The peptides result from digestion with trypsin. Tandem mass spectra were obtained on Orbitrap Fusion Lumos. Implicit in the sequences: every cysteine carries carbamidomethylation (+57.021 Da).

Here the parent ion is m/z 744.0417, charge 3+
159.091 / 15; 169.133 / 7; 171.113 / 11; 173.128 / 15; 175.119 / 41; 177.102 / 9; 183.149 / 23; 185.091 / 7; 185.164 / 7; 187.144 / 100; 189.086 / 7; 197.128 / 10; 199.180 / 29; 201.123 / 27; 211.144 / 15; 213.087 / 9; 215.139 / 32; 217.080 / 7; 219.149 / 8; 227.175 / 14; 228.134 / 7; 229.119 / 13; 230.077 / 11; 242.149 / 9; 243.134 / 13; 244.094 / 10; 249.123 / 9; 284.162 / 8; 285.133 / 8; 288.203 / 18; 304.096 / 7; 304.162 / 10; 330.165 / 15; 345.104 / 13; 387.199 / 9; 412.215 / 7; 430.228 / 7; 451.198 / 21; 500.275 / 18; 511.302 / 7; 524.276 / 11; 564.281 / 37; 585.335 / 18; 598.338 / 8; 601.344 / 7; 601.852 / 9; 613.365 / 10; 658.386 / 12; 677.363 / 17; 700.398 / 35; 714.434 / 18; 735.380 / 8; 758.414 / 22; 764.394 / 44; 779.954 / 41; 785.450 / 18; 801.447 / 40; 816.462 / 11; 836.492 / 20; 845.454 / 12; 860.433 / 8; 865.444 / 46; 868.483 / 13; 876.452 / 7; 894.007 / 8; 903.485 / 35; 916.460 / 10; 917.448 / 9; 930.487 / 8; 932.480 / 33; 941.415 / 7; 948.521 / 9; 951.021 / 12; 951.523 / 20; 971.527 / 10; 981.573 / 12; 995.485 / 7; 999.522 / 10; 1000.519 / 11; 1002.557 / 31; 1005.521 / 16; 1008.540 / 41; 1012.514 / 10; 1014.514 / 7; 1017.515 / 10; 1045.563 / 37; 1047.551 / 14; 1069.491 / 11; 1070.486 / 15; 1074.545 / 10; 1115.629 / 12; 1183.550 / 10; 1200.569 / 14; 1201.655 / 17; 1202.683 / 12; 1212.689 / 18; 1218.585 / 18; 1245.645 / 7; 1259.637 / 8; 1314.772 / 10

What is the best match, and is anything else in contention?
1. LIFHSFGGGTGSGFTSLLM[+15.9949]ER 99%

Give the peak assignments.
ion	m/z
y1	175.119
a2	199.180
b2	227.175
y2	304.162
y3-CH4SO	387.199
b8^2	430.228
y3	451.198
b4	511.302
y4	564.281
b5	598.338
y5-CH4SO	613.365
y5	677.363
y6-CH4SO	700.398
y6	764.394
y7-CH4SO	801.447
y7	865.444
b9	916.460
y8-CH4SO	948.521
y8-NH3	995.485
b10-H2O	999.522
b10-H2O iso1	1000.519
y8	1012.514
b10	1017.515
b11	1074.545
b13-H2O	1200.569
b13	1218.585

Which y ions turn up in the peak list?
y1, y2, y3, y4, y5, y6, y7 and y8.

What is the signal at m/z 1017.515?
m/z 1017.515, ion b10, the first 10 residues (LIFHSFGGGT), charge 1+.